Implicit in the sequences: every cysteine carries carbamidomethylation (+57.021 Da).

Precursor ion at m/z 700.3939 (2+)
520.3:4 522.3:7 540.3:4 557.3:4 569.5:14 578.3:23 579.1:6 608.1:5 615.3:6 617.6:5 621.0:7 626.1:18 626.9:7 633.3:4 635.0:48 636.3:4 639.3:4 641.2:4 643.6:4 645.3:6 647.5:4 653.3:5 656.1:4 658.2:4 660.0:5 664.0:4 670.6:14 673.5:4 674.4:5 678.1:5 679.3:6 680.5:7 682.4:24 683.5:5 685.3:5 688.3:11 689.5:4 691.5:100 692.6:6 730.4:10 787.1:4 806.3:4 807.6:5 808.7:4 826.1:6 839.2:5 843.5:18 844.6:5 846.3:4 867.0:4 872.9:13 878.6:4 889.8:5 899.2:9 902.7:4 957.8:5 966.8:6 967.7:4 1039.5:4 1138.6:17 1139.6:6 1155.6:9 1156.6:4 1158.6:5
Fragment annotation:
615.3,y5
730.4,y6
843.5,y7
1158.6,y10
557.3,b5
670.6,b6
1155.6,b10
578.3,b10 2+
635.0,b11 2+
540.3,b5-NH3
653.3,b6-NH3
1039.5,b9-NH3
1138.6,b10-NH3
691.5,p-H2O 2+
844.6,y7 isotope
1139.6,b10-NH3 isotope
1156.6,b10 isotope
Ranked matches:
1) QLDSIIDDRVIL | firm
Backbone bonds with an ion: 6 of 11 | Species: Homo sapiens | Precursor neutral mass: 1398.773 Da | Order taken from the database: Q1-L2, D3-I5, D8-V10

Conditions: Sample from Homo sapiens. Conditions of this sample: method: Orbitrap Fusion Lumos, chymotrypsin digest, CID. Enzyme used for proteolysis: chymotrypsin. Fragmentation = CID. Fragments were measured at unit resolution, so match them within 0.5 m/z.